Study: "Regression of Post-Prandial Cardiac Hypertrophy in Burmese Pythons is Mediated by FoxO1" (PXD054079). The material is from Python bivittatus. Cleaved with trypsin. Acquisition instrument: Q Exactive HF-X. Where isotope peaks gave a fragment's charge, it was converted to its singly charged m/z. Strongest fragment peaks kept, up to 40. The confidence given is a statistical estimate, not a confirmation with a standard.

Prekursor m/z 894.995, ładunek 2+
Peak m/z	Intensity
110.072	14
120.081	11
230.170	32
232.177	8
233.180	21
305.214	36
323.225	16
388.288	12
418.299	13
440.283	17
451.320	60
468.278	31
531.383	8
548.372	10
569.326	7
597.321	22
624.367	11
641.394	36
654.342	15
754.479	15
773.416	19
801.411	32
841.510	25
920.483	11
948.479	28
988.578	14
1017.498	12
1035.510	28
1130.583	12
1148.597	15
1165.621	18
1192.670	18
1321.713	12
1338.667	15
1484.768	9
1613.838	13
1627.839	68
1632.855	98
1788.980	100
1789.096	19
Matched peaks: 120.081 = imm F, 305.214 = tag ion, 440.283 = a1, 451.320 = y1, 468.278 = b1, 569.326 = a2, 597.321 = b2, 624.367 = y2-NH3, 641.394 = y2, 654.342 = b3, 754.479 = y3, 773.416 = a4, 801.411 = b4, 841.510 = y4, 920.483 = a5, 948.479 = b5, 988.578 = y5, 1017.498 = b6-H2O, 1035.510 = b6, 1130.583 = b7-H2O, 1148.597 = b7, 1192.670 = y7, 1321.713 = y8, 1338.667 = b8, 1788.980 = p
Putative IDs: {"(tmtpro)-YEGFFSLW(kyn)K(tmtpro)": "90%"}
Cleavages seen: 8 of 8; Source protein: Mitochondrial 2-oxoglutarate/malate carrier protein (SLC25A11, A0A9F2RBH9); Taxon: Python bivittatus; Observed mass: 1787.975 Da; Residues whose order the peaks leave open: none